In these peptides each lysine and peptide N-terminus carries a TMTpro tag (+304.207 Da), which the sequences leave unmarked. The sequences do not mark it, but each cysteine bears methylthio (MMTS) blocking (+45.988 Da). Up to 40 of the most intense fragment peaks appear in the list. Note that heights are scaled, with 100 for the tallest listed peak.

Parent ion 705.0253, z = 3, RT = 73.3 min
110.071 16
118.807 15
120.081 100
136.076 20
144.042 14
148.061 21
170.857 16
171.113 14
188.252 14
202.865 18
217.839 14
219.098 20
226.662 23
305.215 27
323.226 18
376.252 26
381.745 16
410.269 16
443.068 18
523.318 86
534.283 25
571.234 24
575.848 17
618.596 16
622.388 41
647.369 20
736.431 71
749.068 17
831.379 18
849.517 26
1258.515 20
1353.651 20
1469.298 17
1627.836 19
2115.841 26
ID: AFVNLPTENELTFNAE
Confidence: fairly high, 90%
Lower-ranked matches: none
Mods: only the fixed ones; Chemical formula: C89[13C]7H146N20[15N]2O31; Precursor mass error: -7.5 ppm; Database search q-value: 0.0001; Source protein: Nck-associated protein 1 (NCKAP1, Q9Y2A7); Location: 813-828; Species: Homo sapiens; Observed mass: 2112.054 Da
Annotated peaks: immonium F 120.081, y1 148.061, y2 219.098, whole tag 305.215, b1 376.252, b2 523.318, internal-PTENE 571.234, b3 622.388, b4 736.431, b5 849.517

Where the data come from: Species: Homo sapiens. Sample details: strain: LNCaP; material: nuclear lysate. The peptides come from proteins digested with trypsin. The instrument was Orbitrap Exploris 480, and the fragmentation method was HCD.